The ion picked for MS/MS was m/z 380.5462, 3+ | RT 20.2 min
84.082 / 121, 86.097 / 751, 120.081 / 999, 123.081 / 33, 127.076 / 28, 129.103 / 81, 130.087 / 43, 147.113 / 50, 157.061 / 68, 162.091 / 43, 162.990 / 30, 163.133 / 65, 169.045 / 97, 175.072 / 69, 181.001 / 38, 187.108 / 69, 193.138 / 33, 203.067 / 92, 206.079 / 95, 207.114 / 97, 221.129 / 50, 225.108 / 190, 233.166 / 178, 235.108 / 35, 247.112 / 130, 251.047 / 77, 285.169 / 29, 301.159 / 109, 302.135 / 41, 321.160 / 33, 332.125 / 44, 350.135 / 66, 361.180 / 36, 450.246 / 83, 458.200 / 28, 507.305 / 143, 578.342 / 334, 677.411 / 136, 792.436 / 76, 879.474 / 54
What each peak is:
y1 +K: 147.113
y4 +GRF: 507.305
y5 +A: 578.342
y6 +V: 677.411
y7 +D: 792.436
y8 +S: 879.474
y1-H2O: 129.103
y1-NH3: 130.087
a2: 233.166
int SD-CO: 175.072
int SD: 203.067
int FS-CO: 207.114
int FS: 235.108
int AGR: 285.169
int SDV: 302.135
int FSD-H2O: 332.125
int FSD: 350.135
imm(K-NH3): 84.082
imm(L/I): 86.097
imm(F): 120.081
Peptide call: LFSDVAGRFK
Confidence in the match: near certain
PTMs: none
Elemental formula: C53H82N14O14
Calculated monoisotopic mass: 1138.6135 Da
Error: +2.9 ppm
Bonds covered: 6 of 9
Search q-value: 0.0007
Source protein: Large ribosomal subunit protein bL17 (rplQ, A0A0K2GAN0)
Protein's organism: Nitrospira moscoviensis
Observed mass: 1138.617 Da

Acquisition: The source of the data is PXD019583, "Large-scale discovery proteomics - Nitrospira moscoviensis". Taxon: Nitrospira moscoviensis. Sample details: strain: M-1; genome: NZ_CP011801.1; material: cells; medium: NOB mineral salts medium with nitrite; setting: membrane bioreactor, steady state; extract: membrane protein fraction (DDM solubilised). Digest: trypsin. Spectra from Q Exactive.